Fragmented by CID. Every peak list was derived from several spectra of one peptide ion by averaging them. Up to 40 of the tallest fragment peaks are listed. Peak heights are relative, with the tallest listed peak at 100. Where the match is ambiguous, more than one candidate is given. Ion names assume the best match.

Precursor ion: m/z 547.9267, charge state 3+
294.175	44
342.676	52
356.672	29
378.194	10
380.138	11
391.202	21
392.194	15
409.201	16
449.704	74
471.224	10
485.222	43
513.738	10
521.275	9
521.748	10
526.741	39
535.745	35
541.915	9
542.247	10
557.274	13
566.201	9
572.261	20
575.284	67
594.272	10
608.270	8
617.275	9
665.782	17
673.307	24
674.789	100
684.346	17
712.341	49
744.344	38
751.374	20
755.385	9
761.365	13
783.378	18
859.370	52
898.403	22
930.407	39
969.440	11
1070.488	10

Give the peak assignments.
y2	294.175
y3	409.201
y4	572.261
y5	673.307
y6	744.344
y7	859.370
y8	930.407
b3	391.202
b5	575.284
b6	712.341
b6 2+	356.672
b7	783.378
b7 2+	392.194
b8	898.403
b8 2+	449.704
b9	969.440
b9 2+	485.222
b10	1070.488
b10 2+	535.745
b11 2+	617.275
b12 2+	674.789
b4-NH3	471.224
b5-H2O	557.274
b10-H2O 2+	526.741
b11-H2O 2+	608.270
b12-H2O 2+	665.782
a6	684.346
a7	755.385
p-H2O 3+	541.915
p-NH3 3+	542.247
int. TYD	380.138

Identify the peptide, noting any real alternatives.
AYRPSHADATYDFK
Assignment confidence: 0.99

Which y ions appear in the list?
y2, y3, y4, y5, y6, y7 and y8.